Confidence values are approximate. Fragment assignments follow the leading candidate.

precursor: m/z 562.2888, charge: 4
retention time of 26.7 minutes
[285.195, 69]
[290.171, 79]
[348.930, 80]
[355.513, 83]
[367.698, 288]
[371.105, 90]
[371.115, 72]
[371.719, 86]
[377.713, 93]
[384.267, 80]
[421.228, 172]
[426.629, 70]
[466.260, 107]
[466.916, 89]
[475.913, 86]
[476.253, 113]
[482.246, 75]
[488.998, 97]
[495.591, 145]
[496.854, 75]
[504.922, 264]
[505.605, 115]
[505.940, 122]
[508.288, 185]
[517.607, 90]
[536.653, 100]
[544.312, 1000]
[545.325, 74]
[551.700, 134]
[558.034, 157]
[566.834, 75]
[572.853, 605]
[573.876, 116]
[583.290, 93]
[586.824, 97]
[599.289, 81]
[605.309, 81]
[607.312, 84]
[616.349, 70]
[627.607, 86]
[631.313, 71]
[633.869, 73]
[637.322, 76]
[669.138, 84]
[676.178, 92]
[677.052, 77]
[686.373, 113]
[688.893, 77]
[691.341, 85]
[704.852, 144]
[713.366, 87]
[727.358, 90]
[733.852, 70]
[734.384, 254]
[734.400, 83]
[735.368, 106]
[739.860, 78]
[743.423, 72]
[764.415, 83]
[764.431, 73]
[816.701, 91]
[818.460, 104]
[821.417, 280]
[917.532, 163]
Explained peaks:
355.513 → b8(3+)
367.698 → y6(2+)
475.913 → b11(3+)
482.246 → b7(2+)
504.922 → b12(3+)
508.288 → y4
558.034 → prec-NH3(4+)
583.290 → b9(2+)
631.313 → b10-NH3(2+)
704.852 → b11-NH3(2+)
713.366 → b11(2+)
734.384 → y6
821.417 → y7
Shortlist:
1. [+42.0106]-SRRYDSRTTIFSPEGRLY (high)
PTMs: acetylation on the N-terminus
Elemental formula: C98H152N30O31
Monoisotopic mass: 2245.1240 Da
Share of listed intensity explained: 25%
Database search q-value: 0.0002
From protein: Proteasome subunit alpha type-4 (Psma4, Q9R1P0)

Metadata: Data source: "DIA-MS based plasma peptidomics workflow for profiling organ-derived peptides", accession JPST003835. Organism(s): Mus musculus. Sample conditions: material: liver; extract: endogenous peptide extract. Protease treatment was omitted before the peptides were measured. Spectra were acquired on timsTOF HT.